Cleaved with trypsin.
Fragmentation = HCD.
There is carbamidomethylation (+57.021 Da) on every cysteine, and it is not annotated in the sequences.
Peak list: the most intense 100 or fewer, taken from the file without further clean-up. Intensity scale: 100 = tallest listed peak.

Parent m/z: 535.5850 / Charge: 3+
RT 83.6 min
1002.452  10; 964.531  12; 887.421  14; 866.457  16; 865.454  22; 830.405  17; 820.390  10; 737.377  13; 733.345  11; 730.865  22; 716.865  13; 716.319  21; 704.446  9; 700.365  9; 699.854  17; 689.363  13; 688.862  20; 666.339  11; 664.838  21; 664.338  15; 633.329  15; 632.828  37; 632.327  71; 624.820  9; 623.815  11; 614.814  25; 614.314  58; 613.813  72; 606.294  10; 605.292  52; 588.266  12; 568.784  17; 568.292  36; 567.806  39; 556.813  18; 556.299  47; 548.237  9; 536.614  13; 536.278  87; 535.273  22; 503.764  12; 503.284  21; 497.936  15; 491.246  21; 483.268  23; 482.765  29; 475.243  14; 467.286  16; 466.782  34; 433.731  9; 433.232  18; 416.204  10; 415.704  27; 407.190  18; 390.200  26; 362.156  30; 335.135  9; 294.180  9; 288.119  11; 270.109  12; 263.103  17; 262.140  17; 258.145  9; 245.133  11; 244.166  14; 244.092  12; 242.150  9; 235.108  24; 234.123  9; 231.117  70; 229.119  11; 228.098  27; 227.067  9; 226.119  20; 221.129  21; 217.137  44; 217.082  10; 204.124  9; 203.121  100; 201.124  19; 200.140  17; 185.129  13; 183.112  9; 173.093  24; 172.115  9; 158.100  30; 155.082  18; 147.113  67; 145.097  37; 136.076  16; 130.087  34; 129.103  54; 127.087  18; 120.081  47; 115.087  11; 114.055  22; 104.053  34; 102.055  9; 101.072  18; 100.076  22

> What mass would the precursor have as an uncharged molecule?
1603.733 Da, calculated as (m/z − 1.00728) × 3.

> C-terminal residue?
Lysine (K)

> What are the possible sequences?
MVMIQDGPQNTGADK (0.99)

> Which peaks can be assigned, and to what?
imm Q = 101.072, imm M = 104.053, y1-H2O = 129.103, y1-NH3 = 130.087, y1 = 147.113, a2 = 203.121, a2 isotope = 204.124, b2 = 231.117, internal-GAD = 244.092, y2 = 262.140, internal-DGP = 270.109, b3 = 362.156, y4 = 390.200, y8-NH3++ = 407.190, y8++ = 415.704, y8++ isotope = 416.204, b4 = 475.243, y5 = 491.246, y6-NH3 = 588.266, y6 = 605.292, y6 isotope = 606.294, y7-NH3 = 716.319, y7 = 733.345, y8 = 830.405, y9 = 887.421, y10 = 1002.452